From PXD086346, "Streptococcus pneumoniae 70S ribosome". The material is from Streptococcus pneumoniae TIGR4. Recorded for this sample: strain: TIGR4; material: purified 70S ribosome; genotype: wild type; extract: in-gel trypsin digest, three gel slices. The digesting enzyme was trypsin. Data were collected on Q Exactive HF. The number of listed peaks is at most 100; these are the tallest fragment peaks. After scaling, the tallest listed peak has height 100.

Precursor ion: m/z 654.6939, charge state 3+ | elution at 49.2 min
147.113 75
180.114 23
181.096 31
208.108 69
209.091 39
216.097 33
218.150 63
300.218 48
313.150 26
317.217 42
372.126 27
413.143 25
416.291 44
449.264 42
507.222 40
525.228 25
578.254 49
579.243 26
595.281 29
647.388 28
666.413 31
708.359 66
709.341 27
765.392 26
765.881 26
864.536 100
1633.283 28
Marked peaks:
mz,ion
147.113,y1 +K
218.150,y2 +A
317.217,y3 +V
416.291,y4 +V
864.536,y8
313.150,b3 +QPS
208.108,b2-18
209.091,b2-17
525.228,b5-17
595.281,b6-18
708.359,b7-18
216.097,int(SQ)
647.388,int(PTHLVV)
Matches:
1. QPSQTALKDEPTHLVVAK (fairly high, 90%)
Mass error: +0.9 ppm
Matched intensity: 59%
From protein: Uncharacterized protein (SP_0785, A0A0H2UPI5)
Protein's organism: Streptococcus pneumoniae
Neutral mass: 1961.060 Da
Order taken from the database: Q1-S3, Q4-E10, P11-L14